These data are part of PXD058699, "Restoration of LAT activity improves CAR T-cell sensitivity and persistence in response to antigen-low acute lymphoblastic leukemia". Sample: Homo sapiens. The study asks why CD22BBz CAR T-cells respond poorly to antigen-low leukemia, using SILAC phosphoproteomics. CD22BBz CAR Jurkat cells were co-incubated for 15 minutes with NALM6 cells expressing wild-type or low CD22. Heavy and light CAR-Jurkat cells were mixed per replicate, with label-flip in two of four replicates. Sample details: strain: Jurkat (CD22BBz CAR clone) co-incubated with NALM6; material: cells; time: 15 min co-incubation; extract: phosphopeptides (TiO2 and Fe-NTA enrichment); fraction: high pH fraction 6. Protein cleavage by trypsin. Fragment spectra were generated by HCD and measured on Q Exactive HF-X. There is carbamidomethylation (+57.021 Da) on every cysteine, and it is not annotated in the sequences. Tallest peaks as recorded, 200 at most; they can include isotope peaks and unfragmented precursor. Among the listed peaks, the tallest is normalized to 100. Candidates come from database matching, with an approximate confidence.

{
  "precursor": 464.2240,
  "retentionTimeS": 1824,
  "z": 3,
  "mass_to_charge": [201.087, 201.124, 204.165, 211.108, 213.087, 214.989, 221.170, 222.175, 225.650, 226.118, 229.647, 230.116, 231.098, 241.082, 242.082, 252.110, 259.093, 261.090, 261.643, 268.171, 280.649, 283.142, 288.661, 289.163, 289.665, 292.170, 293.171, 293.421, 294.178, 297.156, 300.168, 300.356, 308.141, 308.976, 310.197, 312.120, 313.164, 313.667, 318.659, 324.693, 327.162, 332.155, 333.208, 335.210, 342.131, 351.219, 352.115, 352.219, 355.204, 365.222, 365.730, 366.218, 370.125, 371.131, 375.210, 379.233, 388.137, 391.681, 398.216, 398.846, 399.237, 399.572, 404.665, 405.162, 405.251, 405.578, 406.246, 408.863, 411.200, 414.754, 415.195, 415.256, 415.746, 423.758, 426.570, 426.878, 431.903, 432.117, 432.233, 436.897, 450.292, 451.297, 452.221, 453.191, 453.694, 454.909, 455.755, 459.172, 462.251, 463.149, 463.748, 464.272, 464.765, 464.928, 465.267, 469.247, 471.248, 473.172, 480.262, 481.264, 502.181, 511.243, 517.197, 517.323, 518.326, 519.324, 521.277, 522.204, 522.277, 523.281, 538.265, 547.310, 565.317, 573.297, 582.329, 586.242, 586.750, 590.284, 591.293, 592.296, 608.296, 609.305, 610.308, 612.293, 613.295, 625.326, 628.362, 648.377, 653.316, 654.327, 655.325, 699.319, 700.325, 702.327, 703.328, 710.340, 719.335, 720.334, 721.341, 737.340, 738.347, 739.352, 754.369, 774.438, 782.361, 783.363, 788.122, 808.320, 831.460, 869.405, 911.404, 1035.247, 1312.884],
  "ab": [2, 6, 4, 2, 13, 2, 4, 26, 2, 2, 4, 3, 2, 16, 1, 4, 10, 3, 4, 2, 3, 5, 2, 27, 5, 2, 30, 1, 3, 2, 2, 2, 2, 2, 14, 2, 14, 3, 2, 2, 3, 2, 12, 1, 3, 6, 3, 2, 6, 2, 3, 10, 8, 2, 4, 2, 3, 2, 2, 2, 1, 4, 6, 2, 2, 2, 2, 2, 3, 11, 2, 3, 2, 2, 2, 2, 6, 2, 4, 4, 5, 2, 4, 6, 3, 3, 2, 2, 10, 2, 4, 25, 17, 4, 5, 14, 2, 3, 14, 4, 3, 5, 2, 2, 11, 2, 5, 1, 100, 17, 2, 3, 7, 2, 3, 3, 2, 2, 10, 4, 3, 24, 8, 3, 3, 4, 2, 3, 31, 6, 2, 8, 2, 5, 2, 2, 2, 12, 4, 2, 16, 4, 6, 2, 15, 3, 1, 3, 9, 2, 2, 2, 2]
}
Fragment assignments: 222.175 = y2; 351.219 = y3; 480.262 = y4; 609.305 = y5; 738.347 = y6; 310.197 = b2; 522.277 = b4; 261.643 = b4(2+); 653.316 = b5; 327.162 = b5(2+); 782.361 = b6; 391.681 = b6(2+); 911.404 = b7; 204.165 = y2-H2O; 333.208 = y3-H2O; 462.251 = y4-H2O; 591.293 = y5-H2O; 720.334 = y6-H2O; 613.295 = y10-H2O(2+); 293.171 = b2-NH3; 625.326 = a5; 754.369 = a6; 201.087 = internal-EA; 213.087 = internal-PD; 231.098 = internal-EE-CO; 241.082 = internal-EE-H2O; 259.093 = internal-EE; 261.090 = internal-ME; 370.125 = internal-EEE-H2O; 375.210 = internal-R[Label:13C(6)]PD; 388.137 = internal-EEE; 459.172 = internal-EEEA; 473.172 = internal-PDME; 352.219 = y3 13C; 371.131 = internal-EEE-H2O 13C; 481.264 = y4 13C; 523.281 = b4 13C; 592.296 = y5-H2O 13C; 610.308 = y5 13C; 721.341 = y6-H2O 13C; 739.352 = y6 13C; 783.363 = b6 13C
Peptide call: FR[Label:13C(6)]PDMEEEEAK[Label:2H(4)], 99%
Mods: a heavy SILAC label on R2 and a SILAC label on K11
Explained intensity: 52%
Backbone bonds with an ion: 7 of 10
Protein match: Proteasome subunit beta type-7 (PSMB7, Q99436)
Organism: Homo sapiens
Stretches of unproven order: F1-R2, P3-D4, A10-K11